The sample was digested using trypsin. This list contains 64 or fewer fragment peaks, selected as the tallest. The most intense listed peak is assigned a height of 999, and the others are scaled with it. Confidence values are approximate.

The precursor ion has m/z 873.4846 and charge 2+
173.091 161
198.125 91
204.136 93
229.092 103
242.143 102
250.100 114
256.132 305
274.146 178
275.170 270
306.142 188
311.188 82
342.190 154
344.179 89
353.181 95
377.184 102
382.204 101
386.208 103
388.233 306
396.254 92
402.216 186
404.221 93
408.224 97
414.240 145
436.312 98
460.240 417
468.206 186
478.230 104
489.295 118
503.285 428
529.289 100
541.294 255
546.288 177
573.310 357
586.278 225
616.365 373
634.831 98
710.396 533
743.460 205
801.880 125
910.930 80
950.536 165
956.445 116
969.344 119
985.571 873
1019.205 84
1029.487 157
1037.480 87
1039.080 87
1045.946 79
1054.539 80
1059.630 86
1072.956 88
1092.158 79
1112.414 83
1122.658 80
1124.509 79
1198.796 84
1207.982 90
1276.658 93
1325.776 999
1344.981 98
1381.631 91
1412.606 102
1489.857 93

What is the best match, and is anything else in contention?
TATFGIGILQQIDLAGK [99%]

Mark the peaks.
204.14 y(2)+ +GK; 275.17 y(3)+ +A; 503.29 y(5)+ +DL; 616.37 y(6)+ +I; 985.57 y(9)+ +LQQ; 1325.78 y(13)+; 173.09 b(2)+ +TA; 478.23 b(5)+ +TFG; 256.13 b(3)-H2O+; 573.31 b(6)-H2O+; 377.18 ATFG internal

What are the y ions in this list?
y2, y3, y5, y6, y9 and y13.

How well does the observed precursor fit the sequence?
Calc. m/z 873.4934, error -10.1 ppm.